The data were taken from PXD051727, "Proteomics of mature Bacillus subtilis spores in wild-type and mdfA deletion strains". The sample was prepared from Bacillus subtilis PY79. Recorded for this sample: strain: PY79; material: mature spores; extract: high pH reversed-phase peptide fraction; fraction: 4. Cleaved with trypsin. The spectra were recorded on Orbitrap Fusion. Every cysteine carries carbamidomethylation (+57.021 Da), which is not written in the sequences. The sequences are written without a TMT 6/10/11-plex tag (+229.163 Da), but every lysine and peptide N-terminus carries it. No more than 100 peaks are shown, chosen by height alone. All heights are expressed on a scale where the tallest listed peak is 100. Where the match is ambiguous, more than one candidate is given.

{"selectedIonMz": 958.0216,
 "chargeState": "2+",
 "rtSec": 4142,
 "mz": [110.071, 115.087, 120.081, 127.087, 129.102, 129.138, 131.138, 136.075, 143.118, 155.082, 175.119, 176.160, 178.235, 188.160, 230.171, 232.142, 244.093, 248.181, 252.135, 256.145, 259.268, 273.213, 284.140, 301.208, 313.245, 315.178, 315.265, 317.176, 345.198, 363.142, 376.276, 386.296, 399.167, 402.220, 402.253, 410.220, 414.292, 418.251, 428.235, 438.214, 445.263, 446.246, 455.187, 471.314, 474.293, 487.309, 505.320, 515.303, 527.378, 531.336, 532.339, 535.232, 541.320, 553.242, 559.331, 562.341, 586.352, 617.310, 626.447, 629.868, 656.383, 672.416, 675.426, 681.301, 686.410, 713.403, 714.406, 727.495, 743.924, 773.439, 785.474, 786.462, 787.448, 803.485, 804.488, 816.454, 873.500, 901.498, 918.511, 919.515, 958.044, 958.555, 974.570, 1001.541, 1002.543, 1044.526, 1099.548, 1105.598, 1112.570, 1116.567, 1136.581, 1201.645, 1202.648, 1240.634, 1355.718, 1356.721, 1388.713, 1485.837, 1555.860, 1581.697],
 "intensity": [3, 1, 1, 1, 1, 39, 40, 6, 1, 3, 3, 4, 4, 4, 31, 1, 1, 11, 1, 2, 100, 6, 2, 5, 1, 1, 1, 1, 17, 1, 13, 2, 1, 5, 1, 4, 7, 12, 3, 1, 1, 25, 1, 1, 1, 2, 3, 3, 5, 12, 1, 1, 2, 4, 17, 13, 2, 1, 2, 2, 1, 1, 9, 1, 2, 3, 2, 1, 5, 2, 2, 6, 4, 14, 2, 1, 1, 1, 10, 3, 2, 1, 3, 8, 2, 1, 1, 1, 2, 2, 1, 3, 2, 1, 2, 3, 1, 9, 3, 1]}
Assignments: 129.138 [reporter], 131.138 [reporter], 230.171 [tag ion], 252.135 [internal-PGP], 345.198 [b1], 376.276 [y1], 399.167 [internal-PWN[Deamidated]], 418.251 [a2], 428.235 [b2-H2O], 438.214 [internal-PGPW], 446.246 [b2], 487.309 [y2-H2O], 505.320 [y2], 531.336 [a3], 532.339 [a3 13C], 541.320 [b3-H2O], 553.242 [internal-PGPWN[Deamidated]], 559.331 [b3], 562.341 [y3], 656.383 [b4], 675.426 [y4], 681.301 [internal-PGPWN[Deamidated]Q], 713.403 [b5], 714.406 [b5 13C], 785.474 [y5-H2O], 786.462 [y5-NH3], 803.485 [y5], 804.488 [y5 13C], 918.511 [y6], 919.515 [y6 13C], 1201.645 [y8], 1202.648 [y8 13C], 1355.718 [y10], 1356.721 [y10 13C]
Suggested sequence: DTLPGPWN[Deamidated]QIGEK as its M+1 isotope, probability 0.90
Elemental formula: C81[13C]8H138N18[15N]2O26
Source protein: Small ribosomal subunit protein bS1 homolog (ypfD, P38494)
Protein's organism: Bacillus subtilis